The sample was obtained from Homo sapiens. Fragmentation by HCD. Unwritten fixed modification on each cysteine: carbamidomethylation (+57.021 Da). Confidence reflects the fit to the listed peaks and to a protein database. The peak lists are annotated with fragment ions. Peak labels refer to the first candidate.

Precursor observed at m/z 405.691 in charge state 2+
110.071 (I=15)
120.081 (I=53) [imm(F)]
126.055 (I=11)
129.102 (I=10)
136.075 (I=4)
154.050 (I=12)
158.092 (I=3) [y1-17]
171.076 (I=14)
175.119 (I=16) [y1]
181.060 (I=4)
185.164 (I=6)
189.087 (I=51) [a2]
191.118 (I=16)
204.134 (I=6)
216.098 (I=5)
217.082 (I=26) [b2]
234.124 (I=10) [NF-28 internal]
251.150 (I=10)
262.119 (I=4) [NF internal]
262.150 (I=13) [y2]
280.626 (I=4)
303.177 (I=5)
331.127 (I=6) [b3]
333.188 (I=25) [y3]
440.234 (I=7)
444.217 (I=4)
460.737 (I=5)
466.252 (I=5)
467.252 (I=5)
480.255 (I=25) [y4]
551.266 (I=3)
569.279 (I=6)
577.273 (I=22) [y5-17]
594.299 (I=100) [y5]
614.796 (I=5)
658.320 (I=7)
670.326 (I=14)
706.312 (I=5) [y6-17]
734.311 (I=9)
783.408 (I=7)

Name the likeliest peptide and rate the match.
* SENFASR (confidence 99%)

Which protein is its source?
Serine hydroxymethyltransferase, cytosolic (SHMT1, P34896), residues 53 to 59.

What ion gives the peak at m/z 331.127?
What appears at m/z 331.127 is b3, namely the first 3 residues (SEN), charge 1+.